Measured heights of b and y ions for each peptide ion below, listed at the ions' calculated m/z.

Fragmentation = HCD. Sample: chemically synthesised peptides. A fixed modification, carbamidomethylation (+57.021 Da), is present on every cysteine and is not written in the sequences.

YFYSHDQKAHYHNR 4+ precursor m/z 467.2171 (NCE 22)
295.15 1 y4^2
311.14 10 b2
351.85 3 y8^3
390.19 1 y9^3
399.19 1 y6^2
426.22 1 y3
435.88 4 y10^3
464.89 12 y11^3
519.24 100 y12^3
568.27 54 y13^3
584.78 3 y9^2
589.28 1 y4
653.31 1 y10^2
696.83 4 y11^2
813.32 1 b6

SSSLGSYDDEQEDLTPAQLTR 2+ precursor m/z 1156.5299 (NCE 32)
175.07 1 b2
175.12 6 y1
262.10 5 b3
276.17 8 y2
375.19 1 b4
389.25 10 y3
432.21 1 b5
517.31 8 y4
519.24 1 b6
588.35 3 y5
682.30 1 b7
685.40 100 y6
786.45 29 y7
797.33 1 b8
899.53 16 y8
912.36 1 b9
1014.56 18 y9
1041.40 1 b10
1143.60 15 y10
1169.46 1 b11
1271.66 11 y11
1400.70 7 y12
1413.53 1 b13
1515.73 7 y13
1630.76 10 y14
1793.82 4 y15
1880.85 2 y16
1937.87 3 y17

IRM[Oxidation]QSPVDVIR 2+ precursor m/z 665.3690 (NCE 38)
175.12 88 y1
270.19 13 b2
288.20 10 y2
387.27 100 y3
472.24 3 b8^2
502.30 6 y4
632.32 4 b5
698.42 37 y6
785.45 28 y7
913.51 17 y8
943.47 17 b8
1042.54 3 b9

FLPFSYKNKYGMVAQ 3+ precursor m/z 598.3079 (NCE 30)
147.08 92 y1
218.11 32 y2
261.16 33 b2
317.18 4 y3
644.82 26 y11^2
718.36 13 y12^2
766.88 100 y13^2
823.92 4 b14^2
1038.54 6 y9
1288.64 5 y11

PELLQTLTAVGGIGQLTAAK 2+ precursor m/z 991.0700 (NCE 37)
147.11 6 y1
218.15 9 y2
227.10 98 b2
289.19 10 y3
340.19 100 b3
390.23 18 y4
453.27 20 b4
503.32 15 y5
581.33 9 b5
631.38 3 y6
682.38 5 b6
688.40 20 y7
801.48 4 y8
858.50 8 y9
915.53 26 y10
1014.59 10 y11
1085.63 8 y12
1180.66 2 b12
1186.68 10 y13
1299.76 4 y14
1400.81 4 y15

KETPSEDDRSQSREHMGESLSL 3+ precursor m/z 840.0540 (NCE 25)
132.10 5 y1
219.13 33 y2
258.14 14 b2
359.19 32 b3
730.84 14 y13^2
787.35 27 b7
808.89 19 y14^2
823.37 11 b14^2
866.41 55 y15^2
891.90 7 b15^2
902.37 8 b8
1031.96 10 y18^2
1080.48 100 y19^2
1131.01 84 y20^2
1150.51 23 b20^2
1195.53 55 y21^2

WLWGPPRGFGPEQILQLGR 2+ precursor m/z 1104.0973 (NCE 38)
175.12 99 y1
232.14 29 y2
300.17 100 b2
345.22 40 y3
473.28 36 y4
543.27 29 b4
586.37 42 y5
640.32 24 b5
754.88 20 b13^2
827.51 60 y7
832.97 18 y15^2
861.48 24 y16^2
893.48 18 b7
954.52 29 y17^2
1097.57 21 b9
1110.63 66 y10
1257.69 22 y11
1314.72 79 y12
1380.68 26 b12

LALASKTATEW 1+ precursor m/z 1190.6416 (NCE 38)
185.13 100 b2
205.10 5 y1
298.21 64 b3
334.14 2 y2
369.25 15 b4
456.28 4 b5
584.38 2 b6
685.42 12 b7
735.37 2 y6
756.46 2 b8
822.40 1 y7

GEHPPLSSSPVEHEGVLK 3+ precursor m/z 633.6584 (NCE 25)
147.11 10 y1
260.20 3 y2
324.13 39 b3
341.70 4 y6^2
406.22 5 y7^2
416.29 3 y4
446.71 2 b9^2
495.24 3 b10^2
504.28 33 y9^2
545.33 4 y5
547.80 5 y10^2
609.29 5 b12^2
631.32 3 b6
634.83 28 y12^2
682.39 8 y6
718.35 3 b7
739.90 14 y14^2
742.34 4 b14^2
770.85 3 b15^2
788.42 100 y15^2
805.38 4 b8
811.43 10 y7
820.39 16 b16^2
856.95 4 y16^2
876.93 10 b17^2
892.42 12 b9
910.50 6 y8
1007.55 8 y9
1088.54 4 b11